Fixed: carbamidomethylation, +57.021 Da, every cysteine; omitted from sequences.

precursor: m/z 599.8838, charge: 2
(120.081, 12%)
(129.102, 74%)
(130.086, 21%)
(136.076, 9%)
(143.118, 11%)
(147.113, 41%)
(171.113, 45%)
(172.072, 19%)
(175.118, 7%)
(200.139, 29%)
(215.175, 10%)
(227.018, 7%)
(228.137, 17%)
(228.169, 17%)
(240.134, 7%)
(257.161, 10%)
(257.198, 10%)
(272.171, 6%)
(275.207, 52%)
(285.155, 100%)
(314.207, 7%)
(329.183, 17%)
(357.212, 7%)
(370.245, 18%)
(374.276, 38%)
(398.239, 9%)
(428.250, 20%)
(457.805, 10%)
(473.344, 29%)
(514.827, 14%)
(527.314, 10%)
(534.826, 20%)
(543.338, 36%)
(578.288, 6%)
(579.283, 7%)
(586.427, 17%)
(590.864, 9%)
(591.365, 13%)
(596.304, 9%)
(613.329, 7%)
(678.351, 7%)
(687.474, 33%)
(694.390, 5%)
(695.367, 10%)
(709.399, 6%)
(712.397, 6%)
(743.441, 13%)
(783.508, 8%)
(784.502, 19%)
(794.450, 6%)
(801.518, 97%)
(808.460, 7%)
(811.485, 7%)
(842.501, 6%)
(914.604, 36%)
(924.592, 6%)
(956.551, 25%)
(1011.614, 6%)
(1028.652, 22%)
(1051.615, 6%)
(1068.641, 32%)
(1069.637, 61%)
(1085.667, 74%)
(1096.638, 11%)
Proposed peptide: IGNLNTLVVKK - strong, 90%
Calculated monoisotopic mass: 1197.7445 Da
Precursor error: +7.1 ppm
Intensity explained: 74%
Backbone bonds with an ion: 10 of 10
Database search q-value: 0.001
Measured neutral mass: 1197.753 Da
Peptide ends: one end was not made by the enzyme
Order not fixed by the main ion series: none
Peak assignments: b3 285.155, y7 801.518, y1-H2O 129.102, y10 1085.667, y2 275.207, b2 171.113, y1 147.113, y3 374.276, y10 2+ 543.338, y8 914.604, y6 687.474, y10-NH3 1068.641, y4 473.344, y9 1028.652, y1-NH3 130.086, int NTLV 428.250, y10-NH3 2+ 534.826, int GN 172.072, a4 370.245, y5 586.427, int VK 228.169, int LNT 329.183, y9 2+ 514.827, prec-NH3 2+ 591.365, a2 143.118, y2-H2O 257.198, y8 2+ 457.805, a3 257.161, b4 398.239, b6-NH3 596.304, y7-H2O 783.508, b6 613.329, b8-NH3 808.460, int TLV 314.207, y9-NH3 1011.614

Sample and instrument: Species sampled: Homo sapiens. Digested with trypsin. Peptides were fragmented with HCD and the spectra were recorded on Orbitrap Exploris 480.